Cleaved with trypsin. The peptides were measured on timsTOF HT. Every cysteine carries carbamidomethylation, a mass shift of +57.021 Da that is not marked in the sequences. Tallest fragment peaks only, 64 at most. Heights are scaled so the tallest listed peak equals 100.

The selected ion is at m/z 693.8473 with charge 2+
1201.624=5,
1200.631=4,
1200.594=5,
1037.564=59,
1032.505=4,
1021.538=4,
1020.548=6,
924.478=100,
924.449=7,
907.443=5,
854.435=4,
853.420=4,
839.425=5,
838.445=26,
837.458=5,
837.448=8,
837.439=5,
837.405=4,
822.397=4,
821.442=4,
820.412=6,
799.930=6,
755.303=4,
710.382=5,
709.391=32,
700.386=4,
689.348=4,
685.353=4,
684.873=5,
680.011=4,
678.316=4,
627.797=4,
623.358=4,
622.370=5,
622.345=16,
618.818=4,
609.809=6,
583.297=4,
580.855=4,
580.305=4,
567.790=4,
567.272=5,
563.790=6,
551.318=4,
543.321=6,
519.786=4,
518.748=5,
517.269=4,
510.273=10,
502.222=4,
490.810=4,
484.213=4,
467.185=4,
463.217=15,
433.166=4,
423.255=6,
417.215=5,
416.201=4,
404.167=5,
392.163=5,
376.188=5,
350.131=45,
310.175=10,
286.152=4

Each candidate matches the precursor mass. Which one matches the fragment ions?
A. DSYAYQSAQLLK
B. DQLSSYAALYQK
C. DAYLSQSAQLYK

C fits best. Matching b and y ions: 0 for A, 2 for B and 12 for C.

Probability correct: 0.99
Marked peaks: [(310.175, "y2"), (423.255, "y3"), (551.318, "y4"), (622.345, "y5"), (709.391, "y6"), (837.448, "y7"), (924.478, "y8"), (1037.564, "y9"), (1200.631, "y10"), (350.131, "b3"), (463.217, "b4"), (678.316, "b6"), (820.412, "y7-17"), (907.443, "y8-17"), (1020.548, "y9-17"), (510.273, "y9-18^2+"), (1201.624, "y10 isotope")]